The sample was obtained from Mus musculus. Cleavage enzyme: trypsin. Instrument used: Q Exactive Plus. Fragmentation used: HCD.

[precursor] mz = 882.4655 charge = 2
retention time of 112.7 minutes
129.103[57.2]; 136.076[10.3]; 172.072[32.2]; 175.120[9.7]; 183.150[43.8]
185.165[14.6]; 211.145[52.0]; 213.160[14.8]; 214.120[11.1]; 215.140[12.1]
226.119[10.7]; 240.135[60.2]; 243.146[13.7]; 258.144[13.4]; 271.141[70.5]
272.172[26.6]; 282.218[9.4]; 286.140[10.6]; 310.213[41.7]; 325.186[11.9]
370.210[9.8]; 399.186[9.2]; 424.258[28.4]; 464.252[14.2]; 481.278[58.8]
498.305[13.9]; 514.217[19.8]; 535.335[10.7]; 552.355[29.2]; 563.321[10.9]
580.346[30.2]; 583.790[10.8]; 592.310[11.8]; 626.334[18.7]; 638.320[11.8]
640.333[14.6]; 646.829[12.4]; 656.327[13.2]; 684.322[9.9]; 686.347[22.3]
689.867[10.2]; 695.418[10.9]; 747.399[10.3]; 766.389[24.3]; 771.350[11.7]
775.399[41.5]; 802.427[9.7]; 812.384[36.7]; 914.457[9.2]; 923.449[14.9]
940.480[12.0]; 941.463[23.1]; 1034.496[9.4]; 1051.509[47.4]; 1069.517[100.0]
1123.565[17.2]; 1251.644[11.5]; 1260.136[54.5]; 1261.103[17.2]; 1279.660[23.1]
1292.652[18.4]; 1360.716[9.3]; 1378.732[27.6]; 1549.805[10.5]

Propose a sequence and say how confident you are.
EKPDSVDGLQPLVNGVP (prob. 99%)

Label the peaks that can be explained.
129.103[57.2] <?>; 136.076[10.3] <?>; 172.072[32.2] <?>; 175.120[9.7] <?>; 183.150[43.8] <?>
185.165[14.6] <?>; 211.145[52.0] <?>; 213.160[14.8] <?>; 214.120[11.1] <?>; 215.140[12.1] <y2>
226.119[10.7] <?>; 240.135[60.2] <b2-H2O>; 243.146[13.7] <?>; 258.144[13.4] <b2>; 271.141[70.5] <VNG internal>
272.172[26.6] <?>; 282.218[9.4] <?>; 286.140[10.6] <DGL internal>; 310.213[41.7] <PLV internal>; 325.186[11.9] <?>
370.210[9.8] <VNGV internal>; 399.186[9.2] <PDSV internal>; 424.258[28.4] <PLVN internal>; 464.252[14.2] <?>; 481.278[58.8] <PLVNG internal>
498.305[13.9] <?>; 514.217[19.8] <PDSVD internal>; 535.335[10.7] <?>; 552.355[29.2] <?>; 563.321[10.9] <?>
580.346[30.2] <PLVNGV internal>; 583.790[10.8] <b11++>; 592.310[11.8] <?>; 626.334[18.7] <?>; 638.320[11.8] <b6-H2O>
640.333[14.6] <b12++>; 646.829[12.4] <?>; 656.327[13.2] <b6>; 684.322[9.9] <?>; 686.347[22.3] <?>
689.867[10.2] <b13++>; 695.418[10.9] <y7>; 747.399[10.3] <?>; 766.389[24.3] <b15-H2O++>; 771.350[11.7] <b7>
775.399[41.5] <b15++>; 802.427[9.7] <?>; 812.384[36.7] <?>; 914.457[9.2] <?>; 923.449[14.9] <b9-H2O>
940.480[12.0] <?>; 941.463[23.1] <b9>; 1034.496[9.4] <?>; 1051.509[47.4] <b10-H2O>; 1069.517[100.0] <b10>
1123.565[17.2] <?>; 1251.644[11.5] <?>; 1260.136[54.5] <?>; 1261.103[17.2] <?>; 1279.660[23.1] <b12>
1292.652[18.4] <?>; 1360.716[9.3] <b13-H2O>; 1378.732[27.6] <b13>; 1549.805[10.5] <b15>